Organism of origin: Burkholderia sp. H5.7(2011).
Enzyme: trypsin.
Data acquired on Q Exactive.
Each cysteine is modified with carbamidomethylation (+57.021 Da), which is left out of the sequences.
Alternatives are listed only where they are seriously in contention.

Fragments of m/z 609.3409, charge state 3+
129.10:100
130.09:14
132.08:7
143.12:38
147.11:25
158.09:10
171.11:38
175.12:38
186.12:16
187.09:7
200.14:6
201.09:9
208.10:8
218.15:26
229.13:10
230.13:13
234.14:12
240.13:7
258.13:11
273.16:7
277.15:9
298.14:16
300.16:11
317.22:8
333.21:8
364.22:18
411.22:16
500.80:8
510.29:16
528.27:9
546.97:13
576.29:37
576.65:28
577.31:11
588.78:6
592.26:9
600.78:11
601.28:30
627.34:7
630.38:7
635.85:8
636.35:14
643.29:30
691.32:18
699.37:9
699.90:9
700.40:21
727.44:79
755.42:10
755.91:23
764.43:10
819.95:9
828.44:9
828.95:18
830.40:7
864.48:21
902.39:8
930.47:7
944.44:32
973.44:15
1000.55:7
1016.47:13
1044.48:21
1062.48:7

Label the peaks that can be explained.
147.11 y1 +K, 218.15 y2 +A, 317.22 y3 +V, 630.38 y6 +AEI, 727.44 y7 +P, 364.22 y7++, 635.85 y13++, 699.90 y14++ +K, 171.11 b2 +VA, 300.16 b3 +E, 627.34 b6 +QKA, 129.10 y1-H2O, 130.09 y1-NH3, 200.14 y2-H2O, 755.42 y15-NH3++, 819.95 y16-NH3++, 143.12 a2, 273.16 int SGK, 298.14 int PAE, 411.22 int PAEI, 510.29 int PAEIV

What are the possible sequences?
1. VAEQKAAESGKPAEIVAK, probability 99%